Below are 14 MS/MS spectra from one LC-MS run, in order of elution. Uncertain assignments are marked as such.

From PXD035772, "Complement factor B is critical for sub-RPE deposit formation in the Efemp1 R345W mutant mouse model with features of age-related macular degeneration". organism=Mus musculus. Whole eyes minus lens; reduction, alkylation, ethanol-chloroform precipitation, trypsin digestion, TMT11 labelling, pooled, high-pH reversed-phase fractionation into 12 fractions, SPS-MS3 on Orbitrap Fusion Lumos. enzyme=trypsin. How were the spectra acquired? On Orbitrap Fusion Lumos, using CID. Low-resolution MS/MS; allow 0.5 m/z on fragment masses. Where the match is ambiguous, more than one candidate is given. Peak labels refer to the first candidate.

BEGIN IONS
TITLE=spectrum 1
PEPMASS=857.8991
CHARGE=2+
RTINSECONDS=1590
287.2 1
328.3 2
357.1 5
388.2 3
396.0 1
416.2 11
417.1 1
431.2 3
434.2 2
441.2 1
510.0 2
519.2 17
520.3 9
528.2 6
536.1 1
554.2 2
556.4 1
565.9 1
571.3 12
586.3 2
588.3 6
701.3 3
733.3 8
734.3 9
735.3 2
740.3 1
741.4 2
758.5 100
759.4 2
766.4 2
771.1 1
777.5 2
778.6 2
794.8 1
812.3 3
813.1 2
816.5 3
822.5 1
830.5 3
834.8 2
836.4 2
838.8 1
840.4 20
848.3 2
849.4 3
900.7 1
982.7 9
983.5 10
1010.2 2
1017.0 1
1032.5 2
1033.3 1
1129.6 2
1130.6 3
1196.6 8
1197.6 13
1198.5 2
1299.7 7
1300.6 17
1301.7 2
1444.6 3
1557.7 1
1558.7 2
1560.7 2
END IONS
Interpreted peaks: a2 388.2; b2 416.2; b2 13C 417.1; y4 519.2; b4 586.3; y6 733.3; b8 982.7; y9 1032.5; y9 13C 1033.3; b10 1196.6; y12 1299.7
Top hit: (tmt)-GEP(ox)GPP(ox)ADVDSC(cam)PR
Confidence: 0.65
Alternatives: (tmt)-GEP(ox)GP(ox)PADVDSC(cam)PR 0.10

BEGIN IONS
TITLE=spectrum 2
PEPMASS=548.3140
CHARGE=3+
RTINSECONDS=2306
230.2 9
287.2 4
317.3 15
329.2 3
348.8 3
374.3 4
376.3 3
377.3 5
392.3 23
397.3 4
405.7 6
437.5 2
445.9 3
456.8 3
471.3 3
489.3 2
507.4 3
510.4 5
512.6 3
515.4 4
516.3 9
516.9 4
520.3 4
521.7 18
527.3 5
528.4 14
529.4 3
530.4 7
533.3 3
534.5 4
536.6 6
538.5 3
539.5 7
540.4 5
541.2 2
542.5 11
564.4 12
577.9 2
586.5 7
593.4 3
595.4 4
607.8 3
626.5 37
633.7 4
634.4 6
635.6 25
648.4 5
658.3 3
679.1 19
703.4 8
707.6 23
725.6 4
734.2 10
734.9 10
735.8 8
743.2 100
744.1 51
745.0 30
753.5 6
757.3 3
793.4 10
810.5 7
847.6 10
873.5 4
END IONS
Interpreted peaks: none
Top hit: unidentified

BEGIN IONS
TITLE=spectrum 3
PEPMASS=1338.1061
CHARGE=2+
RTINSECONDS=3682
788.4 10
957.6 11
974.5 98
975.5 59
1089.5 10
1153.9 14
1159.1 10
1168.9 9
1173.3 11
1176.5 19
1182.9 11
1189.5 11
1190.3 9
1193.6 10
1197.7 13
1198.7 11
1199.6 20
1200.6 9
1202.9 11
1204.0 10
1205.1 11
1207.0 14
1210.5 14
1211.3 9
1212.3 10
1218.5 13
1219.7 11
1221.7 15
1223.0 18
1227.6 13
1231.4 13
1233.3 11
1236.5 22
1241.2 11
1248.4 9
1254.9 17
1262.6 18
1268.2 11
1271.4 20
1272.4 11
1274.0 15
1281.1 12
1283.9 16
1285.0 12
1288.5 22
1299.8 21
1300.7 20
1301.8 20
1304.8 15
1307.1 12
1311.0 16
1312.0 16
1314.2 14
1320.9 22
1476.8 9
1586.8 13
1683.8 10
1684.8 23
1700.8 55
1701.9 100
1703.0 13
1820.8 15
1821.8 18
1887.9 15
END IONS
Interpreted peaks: y7 788.4; y9-NH3 957.6; y9 974.5; y9 13C 975.5; y10 1089.5; y11 1218.5; y11 13C 1219.7; y13 1476.8; b13-NH3 1683.8; b13 1700.8; y16 1820.8; y16 13C 1821.8
Top hit: (tmt)-NGPLNESQEEEEDGEQGSNLNR selected as M+1
Confidence: 0.80
Alternatives: (tmt)-N(deam)GPLNESQEEEEDGEQGSNLNR 0.05

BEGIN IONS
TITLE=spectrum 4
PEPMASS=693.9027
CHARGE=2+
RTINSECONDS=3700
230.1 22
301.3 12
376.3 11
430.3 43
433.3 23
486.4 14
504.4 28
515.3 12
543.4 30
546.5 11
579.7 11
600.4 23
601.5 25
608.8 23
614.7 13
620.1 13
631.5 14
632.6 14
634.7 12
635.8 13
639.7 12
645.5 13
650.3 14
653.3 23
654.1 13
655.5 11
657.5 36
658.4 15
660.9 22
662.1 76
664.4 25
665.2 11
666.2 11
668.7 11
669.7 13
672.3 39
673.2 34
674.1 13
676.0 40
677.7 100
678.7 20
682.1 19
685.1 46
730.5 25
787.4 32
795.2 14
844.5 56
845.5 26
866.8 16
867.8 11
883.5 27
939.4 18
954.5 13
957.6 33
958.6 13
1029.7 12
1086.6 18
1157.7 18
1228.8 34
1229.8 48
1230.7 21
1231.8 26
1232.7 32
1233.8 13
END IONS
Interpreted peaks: b1 301.3; y1 376.3; b2 430.3; y2 433.3; y3-H2O 486.4; y3 504.4; a3 515.3; b3 543.4; b4 600.4; b5 657.5; b5 13C 658.4; p-H2O++ 685.1; y5 730.5; y6 787.4; y7 844.5; y7 13C 845.5; b7 883.5; b8 954.5; y8 957.6; y8 13C 958.6; y9 1086.6
Top hit: (tmt)-AQ(deam)IGGPEAGK(tmt)
Confidence: 0.99

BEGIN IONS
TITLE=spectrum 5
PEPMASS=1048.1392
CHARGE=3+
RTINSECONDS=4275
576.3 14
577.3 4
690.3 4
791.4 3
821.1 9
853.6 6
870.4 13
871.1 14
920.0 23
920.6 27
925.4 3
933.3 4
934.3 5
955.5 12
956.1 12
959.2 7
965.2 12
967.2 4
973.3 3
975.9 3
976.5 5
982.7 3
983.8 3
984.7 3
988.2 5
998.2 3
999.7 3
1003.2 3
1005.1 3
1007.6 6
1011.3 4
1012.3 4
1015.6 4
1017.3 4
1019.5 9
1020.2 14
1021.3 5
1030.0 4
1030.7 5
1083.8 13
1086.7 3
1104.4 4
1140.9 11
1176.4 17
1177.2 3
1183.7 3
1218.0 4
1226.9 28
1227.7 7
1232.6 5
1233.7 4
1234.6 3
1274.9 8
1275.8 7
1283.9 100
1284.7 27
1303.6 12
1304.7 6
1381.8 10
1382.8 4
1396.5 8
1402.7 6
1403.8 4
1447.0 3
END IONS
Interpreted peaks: y6 576.3; y6 13C 577.3; y7 690.3; y8 791.4; b13++ 821.1; b14++ 870.4; y18++ or b15++ 920.0; b16++ 955.5; y10 976.5; b7 1015.6; b17++ or y20-H2O++ 1019.5; b18++ 1083.8; y11 1104.4; b19++ 1140.9; b20++ 1176.4; b21++ 1226.9; y12 1232.6; y12 13C 1233.7; b22++ 1283.9; y13 or b10 1303.6; b24++ 1396.5; y14 1402.7; y14 13C 1403.8
Top hit: (tmt)-DSENPENAGC(cam)HAEVVAQQNATNPQTSSG selected as M+1
Confidence: 0.65
Alternatives: (tmt)-DSENPENAGC(cam)HAEVVAQQN(deam)ATNPQTSSG 0.10; (tmt)-DSENPENAGC(cam)HAEVVAQ(deam)QNATNPQTSSG 0.10; (tmt)-DSENPENAGC(cam)HAEVVAQQ(deam)NATNPQTSSG 0.10

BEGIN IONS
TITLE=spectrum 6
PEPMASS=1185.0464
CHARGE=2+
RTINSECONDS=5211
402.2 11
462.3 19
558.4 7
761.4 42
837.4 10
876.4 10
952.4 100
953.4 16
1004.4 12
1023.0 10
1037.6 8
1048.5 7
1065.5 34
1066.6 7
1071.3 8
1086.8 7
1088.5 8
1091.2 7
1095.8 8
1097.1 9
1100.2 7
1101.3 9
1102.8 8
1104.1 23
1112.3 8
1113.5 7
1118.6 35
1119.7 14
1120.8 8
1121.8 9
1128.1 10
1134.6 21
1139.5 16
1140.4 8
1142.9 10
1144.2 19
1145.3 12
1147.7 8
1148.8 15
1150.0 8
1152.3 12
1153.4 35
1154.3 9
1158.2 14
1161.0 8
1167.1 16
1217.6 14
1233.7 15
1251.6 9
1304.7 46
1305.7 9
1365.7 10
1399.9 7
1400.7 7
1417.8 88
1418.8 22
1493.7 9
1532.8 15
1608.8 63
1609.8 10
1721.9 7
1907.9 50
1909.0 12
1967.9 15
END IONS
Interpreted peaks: b2 402.2; y4 462.3; b3 558.4; y7 761.4; b5 837.4; y8 876.4; b6 952.4; b6 13C 953.4; y9 1004.4; a7 1037.6; b7-NH3 1048.5; b7 1065.5; b7 13C 1066.6; y10 1118.6; y10 13C 1119.7; b8-H2O 1134.6; y11 1217.6; b9-H2O 1233.7; b9 1251.6; y12 1304.7; y12 13C 1305.7; b10 1365.7; y13-H2O 1399.9; y13-NH3 1400.7; y13 1417.8; y13 13C 1418.8; b11 1493.7; y14 1532.8; b12 1608.8; b12 13C 1609.8; b13 1721.9; b15 1907.9; b15 13C 1909.0; y17 1967.9
Top hit: (tmt)-GDRC(triox)QDLSVNQDLADTDAR
Confidence: 0.85

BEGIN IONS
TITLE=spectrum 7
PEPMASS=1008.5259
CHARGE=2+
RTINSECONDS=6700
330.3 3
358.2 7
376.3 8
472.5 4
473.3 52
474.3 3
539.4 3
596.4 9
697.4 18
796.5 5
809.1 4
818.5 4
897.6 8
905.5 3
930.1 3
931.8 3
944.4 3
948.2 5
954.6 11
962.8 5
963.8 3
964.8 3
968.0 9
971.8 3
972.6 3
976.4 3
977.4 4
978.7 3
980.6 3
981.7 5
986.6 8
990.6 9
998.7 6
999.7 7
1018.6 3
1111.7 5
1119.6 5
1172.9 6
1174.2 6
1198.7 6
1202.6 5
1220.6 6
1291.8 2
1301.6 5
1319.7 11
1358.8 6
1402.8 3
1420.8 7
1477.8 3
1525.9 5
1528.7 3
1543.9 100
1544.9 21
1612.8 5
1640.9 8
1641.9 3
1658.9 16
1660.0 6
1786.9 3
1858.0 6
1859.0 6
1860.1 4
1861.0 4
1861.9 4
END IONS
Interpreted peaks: a1 330.3; b1 358.2; y1 376.3; b2 473.3; b2 13C 474.3; y2 539.4; y3 596.4; y4 697.4; y5 796.5; b5 818.5; y6 897.6; b6 905.5; y7-H2O 980.6; a7 990.6; y7 998.7; p-H2O++ 999.7; b7 1018.6; y8 1111.7; b8 1119.6; y9 1198.7; b9-H2O 1202.6; b9 1220.6; a10 1291.8; b10-H2O 1301.6; b10 1319.7; y10 1358.8; b11-H2O 1402.8; b11 1420.8; b12 1477.8; y12-H2O 1525.9; y12 1543.9; y12 13C 1544.9; a13 1612.8; y13 1658.9; y13 13C 1660.0
Top hit: (tmt)-QN(deam)GQC(cam)SLTTVTGYK(tmt)
Confidence: 0.95

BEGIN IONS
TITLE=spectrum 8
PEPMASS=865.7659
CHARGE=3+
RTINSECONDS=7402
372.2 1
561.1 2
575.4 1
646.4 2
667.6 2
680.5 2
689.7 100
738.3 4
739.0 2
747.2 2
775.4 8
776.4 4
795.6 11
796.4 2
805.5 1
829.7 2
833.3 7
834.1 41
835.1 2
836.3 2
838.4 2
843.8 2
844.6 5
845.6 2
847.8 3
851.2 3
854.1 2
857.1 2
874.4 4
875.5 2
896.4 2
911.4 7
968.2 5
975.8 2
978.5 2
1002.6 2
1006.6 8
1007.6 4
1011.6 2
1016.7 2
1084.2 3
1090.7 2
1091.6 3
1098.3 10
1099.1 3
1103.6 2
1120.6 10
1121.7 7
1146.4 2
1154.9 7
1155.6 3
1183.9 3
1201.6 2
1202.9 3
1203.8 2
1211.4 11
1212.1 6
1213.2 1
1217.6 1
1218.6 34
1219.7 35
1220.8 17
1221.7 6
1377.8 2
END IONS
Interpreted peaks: y11++ 689.7; b5 775.4; b5 13C 776.4; b6 874.4; b6 13C 875.5; b15++ 968.2; b7 1002.6; y8-NH3 1006.6; y8-NH3 13C 1007.6; b17++ 1098.3; y9 1120.6; y9 13C 1121.7; b19++ 1211.4; b9 1218.6; y11 1377.8
Top hit: (tmt)-GQC(cam)AEVQTDTRPW(diox)SGPYILR
Confidence: 0.90

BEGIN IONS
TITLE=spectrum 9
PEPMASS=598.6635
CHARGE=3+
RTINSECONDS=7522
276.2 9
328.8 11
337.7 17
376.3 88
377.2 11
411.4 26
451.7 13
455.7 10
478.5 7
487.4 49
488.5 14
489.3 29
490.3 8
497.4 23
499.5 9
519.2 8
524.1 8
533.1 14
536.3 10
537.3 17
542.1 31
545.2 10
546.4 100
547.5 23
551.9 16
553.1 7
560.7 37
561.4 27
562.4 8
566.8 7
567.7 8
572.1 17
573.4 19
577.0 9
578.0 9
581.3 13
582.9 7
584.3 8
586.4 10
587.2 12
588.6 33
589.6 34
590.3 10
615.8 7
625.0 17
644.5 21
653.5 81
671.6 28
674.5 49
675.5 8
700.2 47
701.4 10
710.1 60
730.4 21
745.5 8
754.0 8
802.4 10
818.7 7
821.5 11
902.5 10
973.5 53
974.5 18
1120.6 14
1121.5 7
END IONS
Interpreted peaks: y4++ 337.7; y1 376.3; y1 13C 377.2; y5++ 411.4; b7++ 451.7; b8-H2O++ 478.5; b8++ 487.4; y2 489.3; y2 13C 490.3; y8++ 533.1; y3 546.4; y3 13C 547.5; b9-H2O++ 551.9; b9++ 560.7; b4-NH3 584.3; b10-H2O++ 615.8; b10++ 625.0; b11-H2O++ 644.5; b11++ 653.5; y4 674.5; y4 13C 675.5; b12++ 710.1; b5 730.4; y5 821.5; b7 902.5; b8 973.5; b8 13C 974.5; b9 1120.6; b9 13C 1121.5
Top hit: (tmt)-NSGIEN(deam)GAFQGLK(tmt)
Confidence: 0.98

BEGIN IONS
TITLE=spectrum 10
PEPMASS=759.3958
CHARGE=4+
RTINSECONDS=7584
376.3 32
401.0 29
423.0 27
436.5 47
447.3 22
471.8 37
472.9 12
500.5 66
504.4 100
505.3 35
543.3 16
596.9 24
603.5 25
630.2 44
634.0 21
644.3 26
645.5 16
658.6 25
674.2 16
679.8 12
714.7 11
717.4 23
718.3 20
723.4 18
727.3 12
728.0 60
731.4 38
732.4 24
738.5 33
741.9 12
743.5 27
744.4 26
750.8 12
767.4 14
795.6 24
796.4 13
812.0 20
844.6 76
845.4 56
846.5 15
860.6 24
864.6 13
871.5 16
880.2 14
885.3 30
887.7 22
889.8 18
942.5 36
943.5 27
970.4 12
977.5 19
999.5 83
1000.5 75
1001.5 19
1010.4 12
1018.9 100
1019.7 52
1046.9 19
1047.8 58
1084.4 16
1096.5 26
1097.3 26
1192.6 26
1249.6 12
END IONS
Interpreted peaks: y1 376.3; y7++ 423.0; y2 447.3; y3 504.4; y3 13C 505.3; y4 603.5; y11++ 630.2; b5 644.3; y6 731.4; b6 743.5; y7 844.6; b18++ 860.6; b8 871.5; b19-H2O++ 880.2; y17++ 885.3; b9 942.5; b9 13C 943.5; b10 999.5; y20++ 1018.9; y21++ 1046.9; b11 1096.5; b12-NH3 1192.6; b13-NH3 1249.6
Top hit: (tmt)-GNDGAVGAAGPP(ox)GPTGPTGPP(ox)GFP(ox)GAVGAK(tmt)
Confidence: 0.65

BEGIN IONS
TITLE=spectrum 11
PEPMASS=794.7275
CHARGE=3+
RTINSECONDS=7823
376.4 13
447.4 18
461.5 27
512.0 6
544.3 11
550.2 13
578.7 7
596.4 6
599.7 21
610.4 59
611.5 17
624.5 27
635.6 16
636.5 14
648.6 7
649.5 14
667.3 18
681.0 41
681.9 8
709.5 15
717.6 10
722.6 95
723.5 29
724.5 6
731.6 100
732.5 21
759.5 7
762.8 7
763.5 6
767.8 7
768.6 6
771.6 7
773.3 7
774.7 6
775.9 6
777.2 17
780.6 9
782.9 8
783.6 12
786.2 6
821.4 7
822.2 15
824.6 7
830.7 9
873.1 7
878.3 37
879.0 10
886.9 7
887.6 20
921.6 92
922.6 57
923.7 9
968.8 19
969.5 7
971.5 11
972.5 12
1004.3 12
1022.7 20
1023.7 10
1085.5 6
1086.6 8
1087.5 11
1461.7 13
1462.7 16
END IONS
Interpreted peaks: y1 376.4; y2 447.4; y6++ 461.5; y7++ 512.0; b7++ 544.3; b3 596.4; y3 610.4; y3 13C 611.5; b8++ 624.5; y9++ 648.6; b9++ 681.0; b10-H2O++ 722.6; y4 723.5; y4 13C 724.5; b10++ 731.6; b12-H2O++ 821.4; y5 824.6; b12++ 830.7; b13-H2O++ 878.3; b13++ 886.9; y6 921.6; y6 13C 922.6; b14++ 968.8; b15++ 1004.3; y7 1022.7; y7 13C 1023.7; b7 1087.5; b10 1461.7
Top hit: (tmt)-HNN(deam)C(cam)MAEC(cam)LTPTIYAK(tmt)
Confidence: 0.50
Alternatives: (tmt)-HN(deam)NC(cam)MAEC(cam)LTPTIYAK(tmt) 0.45

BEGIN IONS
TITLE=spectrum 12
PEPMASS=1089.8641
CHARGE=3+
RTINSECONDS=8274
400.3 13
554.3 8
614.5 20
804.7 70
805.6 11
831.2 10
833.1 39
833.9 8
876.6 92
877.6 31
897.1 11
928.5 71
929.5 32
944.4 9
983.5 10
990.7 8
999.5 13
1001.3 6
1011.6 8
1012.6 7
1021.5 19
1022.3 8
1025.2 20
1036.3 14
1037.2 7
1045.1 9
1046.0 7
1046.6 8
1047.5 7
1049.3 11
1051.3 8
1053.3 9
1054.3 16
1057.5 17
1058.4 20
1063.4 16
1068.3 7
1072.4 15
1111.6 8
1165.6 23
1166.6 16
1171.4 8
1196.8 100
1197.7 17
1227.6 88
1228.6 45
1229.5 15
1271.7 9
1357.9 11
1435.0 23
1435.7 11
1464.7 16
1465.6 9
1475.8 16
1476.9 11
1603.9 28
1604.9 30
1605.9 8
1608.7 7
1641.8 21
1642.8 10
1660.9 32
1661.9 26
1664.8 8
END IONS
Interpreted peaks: b2 400.3; b4 554.3; y13++ or y6 614.5; y17++ 804.7; b16++ 831.2; y18++ 833.1; b8 876.6; b8 13C 877.6; y19++ 897.1; y10 928.5; y10 13C 929.5; b20++ 1021.5; b10 1046.6; y11 1057.5; y22++ 1063.4; y23++ 1111.6; y25++ 1196.8; y13 1227.6; y13 13C 1228.6; b12 1271.7; y29++ 1357.9; y31++ 1435.0; b14 1475.8; b14 13C 1476.9; b15 1603.9; b15 13C 1604.9; b16 1660.9; b16 13C 1661.9; y18 1664.8
Top hit: (tmt)-GLPGPPGAP(ox)GPQGFQGPPGEP(ox)GEP(ox)GGSGPMGPR
Confidence: 0.30

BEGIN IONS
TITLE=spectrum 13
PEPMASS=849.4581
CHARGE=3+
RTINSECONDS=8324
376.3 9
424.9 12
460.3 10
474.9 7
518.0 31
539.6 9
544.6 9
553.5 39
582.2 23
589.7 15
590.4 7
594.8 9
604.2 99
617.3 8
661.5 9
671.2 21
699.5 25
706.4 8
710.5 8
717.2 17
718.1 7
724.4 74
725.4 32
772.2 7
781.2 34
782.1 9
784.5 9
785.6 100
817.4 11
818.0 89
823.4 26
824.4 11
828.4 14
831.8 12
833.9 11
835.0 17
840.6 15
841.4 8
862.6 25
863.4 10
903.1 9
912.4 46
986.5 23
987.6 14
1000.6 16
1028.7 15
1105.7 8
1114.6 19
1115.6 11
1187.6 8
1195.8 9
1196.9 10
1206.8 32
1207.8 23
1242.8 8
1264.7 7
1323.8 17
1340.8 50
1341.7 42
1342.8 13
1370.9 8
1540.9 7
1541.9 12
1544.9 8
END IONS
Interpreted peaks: b3++ 424.9; b5++ 518.0; b6++ 553.5; b7++ 604.2; y11++ 671.2; y6-H2O 706.4; b9++ 717.2; y6 724.4; y6 13C 725.4; b10-H2O++ 772.2; b10++ 781.2; y7 823.4; y7 13C 824.4; b11++ 862.6; b12-H2O++ 903.1; b12++ 912.4; y8 986.5; y8 13C 987.6; b6 1105.7; y9 1114.6; y9 13C 1115.6; b7 1206.8; b7 13C 1207.8; y11 1340.8; y11 13C 1341.7
Top hit: (tmt)-K(tmt)FNVSATPEQYVPYSTTR
Confidence: 0.90

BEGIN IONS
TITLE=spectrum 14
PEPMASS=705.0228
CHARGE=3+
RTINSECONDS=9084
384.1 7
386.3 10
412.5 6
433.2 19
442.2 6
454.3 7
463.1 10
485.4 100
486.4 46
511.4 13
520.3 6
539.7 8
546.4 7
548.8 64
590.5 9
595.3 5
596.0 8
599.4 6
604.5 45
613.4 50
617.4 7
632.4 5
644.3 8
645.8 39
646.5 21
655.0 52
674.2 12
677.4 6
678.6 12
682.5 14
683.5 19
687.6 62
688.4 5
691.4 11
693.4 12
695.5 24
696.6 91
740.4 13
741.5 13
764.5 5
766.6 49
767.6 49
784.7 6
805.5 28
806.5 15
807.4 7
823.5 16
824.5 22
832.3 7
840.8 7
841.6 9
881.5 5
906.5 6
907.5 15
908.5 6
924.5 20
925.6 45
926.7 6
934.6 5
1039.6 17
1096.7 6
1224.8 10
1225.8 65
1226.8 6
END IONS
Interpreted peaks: none
Top hit: no confident match